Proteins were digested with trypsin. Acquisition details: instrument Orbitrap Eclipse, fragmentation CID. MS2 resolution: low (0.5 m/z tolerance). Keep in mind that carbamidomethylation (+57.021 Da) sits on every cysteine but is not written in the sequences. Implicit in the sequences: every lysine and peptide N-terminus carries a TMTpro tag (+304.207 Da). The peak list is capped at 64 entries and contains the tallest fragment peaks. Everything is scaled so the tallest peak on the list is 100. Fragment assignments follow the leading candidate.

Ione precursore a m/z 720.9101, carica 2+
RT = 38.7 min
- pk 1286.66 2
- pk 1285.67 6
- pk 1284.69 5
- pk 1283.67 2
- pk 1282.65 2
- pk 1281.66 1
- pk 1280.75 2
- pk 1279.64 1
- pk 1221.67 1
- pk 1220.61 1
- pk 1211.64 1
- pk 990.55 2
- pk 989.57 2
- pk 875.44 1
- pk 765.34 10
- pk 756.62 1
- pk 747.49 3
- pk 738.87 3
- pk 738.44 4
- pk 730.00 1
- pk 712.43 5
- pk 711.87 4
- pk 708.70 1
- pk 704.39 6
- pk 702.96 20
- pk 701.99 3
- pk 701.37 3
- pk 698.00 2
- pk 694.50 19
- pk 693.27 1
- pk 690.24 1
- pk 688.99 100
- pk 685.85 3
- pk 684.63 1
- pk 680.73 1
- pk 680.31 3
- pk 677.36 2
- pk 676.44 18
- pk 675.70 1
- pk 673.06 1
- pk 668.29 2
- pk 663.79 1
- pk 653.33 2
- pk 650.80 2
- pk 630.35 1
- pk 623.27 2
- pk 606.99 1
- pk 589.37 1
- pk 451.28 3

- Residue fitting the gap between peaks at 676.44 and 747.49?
  gap=71.05; residue=alanine (A); residue mass=71.04

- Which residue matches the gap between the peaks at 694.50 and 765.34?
  It works out to 70.84, which fits alanine (A) (residue mass 71.04).

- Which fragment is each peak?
  * 451.28 = y1
* 676.44 = y4
* 747.49 = y5
* 694.50 = b4
* 765.34 = b5
* 990.55 = b8
* 711.87 = precursor-H2O^2

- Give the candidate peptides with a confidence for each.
  M(ox)NGAAPGAK (firm)

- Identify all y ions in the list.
  y1, y4 and y5.

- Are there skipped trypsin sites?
  Count: 0.

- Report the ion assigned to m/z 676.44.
  The identity of the m/z 676.44 peak is y4: the last 4 residues (PGAK), charge 1+.

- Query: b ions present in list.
  b4, b5 and b8.